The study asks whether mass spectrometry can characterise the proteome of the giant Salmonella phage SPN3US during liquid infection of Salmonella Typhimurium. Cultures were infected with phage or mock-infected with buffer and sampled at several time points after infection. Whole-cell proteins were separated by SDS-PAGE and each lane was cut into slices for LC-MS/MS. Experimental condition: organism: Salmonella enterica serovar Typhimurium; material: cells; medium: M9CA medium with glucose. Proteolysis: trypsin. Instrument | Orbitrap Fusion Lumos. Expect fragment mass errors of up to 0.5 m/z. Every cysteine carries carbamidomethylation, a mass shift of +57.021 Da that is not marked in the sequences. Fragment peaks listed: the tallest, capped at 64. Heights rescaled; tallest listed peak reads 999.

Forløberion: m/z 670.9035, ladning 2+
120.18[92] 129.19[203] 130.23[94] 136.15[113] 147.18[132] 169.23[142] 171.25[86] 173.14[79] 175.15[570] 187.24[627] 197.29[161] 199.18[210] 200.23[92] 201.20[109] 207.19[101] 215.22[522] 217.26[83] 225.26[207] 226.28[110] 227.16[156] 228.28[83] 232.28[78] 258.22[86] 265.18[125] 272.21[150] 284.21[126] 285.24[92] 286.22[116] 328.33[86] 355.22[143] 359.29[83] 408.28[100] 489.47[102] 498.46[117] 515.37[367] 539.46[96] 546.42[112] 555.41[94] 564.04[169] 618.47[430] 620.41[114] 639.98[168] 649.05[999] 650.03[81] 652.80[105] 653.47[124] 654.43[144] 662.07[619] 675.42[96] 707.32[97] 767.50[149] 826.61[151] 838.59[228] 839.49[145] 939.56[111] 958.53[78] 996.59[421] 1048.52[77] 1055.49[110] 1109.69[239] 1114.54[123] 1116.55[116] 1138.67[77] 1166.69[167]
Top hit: TLLGTALRPAATR [probable]
Modifications: none
Chemical formula: C58H105N19O17
Calculated monoisotopic mass: 1339.7936 Da
Mass error: -0.8 ppm
Matched intensity: 45%
Neutral mass: 1339.792 Da
Residues whose order the peaks leave open: G4-R8, P9-T12
Fragment annotation:
175.15: y1
187.24: a2
215.22: b2
258.22: y2-H2O
328.33: b3
515.37: y5
539.46: b6-H2O
564.04: y11++
620.41: y12++
654.43: y6-NH3
662.07: precursor-H2O++
767.50: y7-NH3
826.61: b8
838.59: y8-NH3
839.49: y8-NH3 isotope
939.56: y9-NH3
996.59: y10-NH3
1048.52: b11-NH3
1109.69: y11-NH3
1138.67: a12
1166.69: b12